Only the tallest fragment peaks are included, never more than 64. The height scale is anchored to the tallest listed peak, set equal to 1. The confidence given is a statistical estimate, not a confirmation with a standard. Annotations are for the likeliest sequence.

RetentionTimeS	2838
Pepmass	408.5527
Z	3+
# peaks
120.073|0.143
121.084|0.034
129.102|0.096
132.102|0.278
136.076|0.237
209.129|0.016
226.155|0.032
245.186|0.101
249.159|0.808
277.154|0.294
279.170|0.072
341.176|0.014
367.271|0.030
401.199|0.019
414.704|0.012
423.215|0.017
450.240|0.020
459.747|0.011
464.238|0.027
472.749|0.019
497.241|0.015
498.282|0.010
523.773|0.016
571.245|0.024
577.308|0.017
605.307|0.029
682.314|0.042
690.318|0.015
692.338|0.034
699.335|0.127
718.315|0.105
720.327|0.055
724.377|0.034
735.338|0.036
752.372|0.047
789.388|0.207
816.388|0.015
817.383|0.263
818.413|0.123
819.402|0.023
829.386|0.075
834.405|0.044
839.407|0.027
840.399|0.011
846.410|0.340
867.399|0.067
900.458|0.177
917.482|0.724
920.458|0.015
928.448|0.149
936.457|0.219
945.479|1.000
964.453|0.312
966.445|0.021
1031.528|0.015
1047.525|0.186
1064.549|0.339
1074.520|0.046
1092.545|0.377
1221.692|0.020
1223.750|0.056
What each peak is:
132.10 → y1
279.17 → y2
226.16 → b2
699.34 → b6
846.41 → b7
945.48 → b8
1092.55 → b9
209.13 → b2-NH3
682.31 → b6-NH3
829.39 → b7-NH3
414.70 → b7-H2O^2
928.45 → b8-NH3
464.24 → b8-H2O^2
818.41 → a7
917.48 → a8
1064.55 → a9
571.25 → internal PDSDR
718.32 → internal PDSDRF
Best match: KPDSDRFVFL (confidence 99%)
Modified residues: none | Formula: C57H86N14O16 | Theoretical neutral mass: 1222.6346 Da | Error: +1.3 ppm | Neutral mass: 1222.636 Da | Order not fixed by the main ion series: K1-P2, D3-R6

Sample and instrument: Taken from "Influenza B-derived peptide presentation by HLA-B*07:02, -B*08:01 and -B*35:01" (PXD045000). Sample species: Homo sapiens. Recorded for this sample: strain: C1R.B*07:02; material: B-lymphoblastoid cells; genotype: transfected with HLA-B*07:02; treatment: uninfected; extract: HLA class I peptides immunopurified with W6/32 antibody; fraction: pool 8. Digestion: none; peptides measured without protease treatment. The data come from Q Exactive.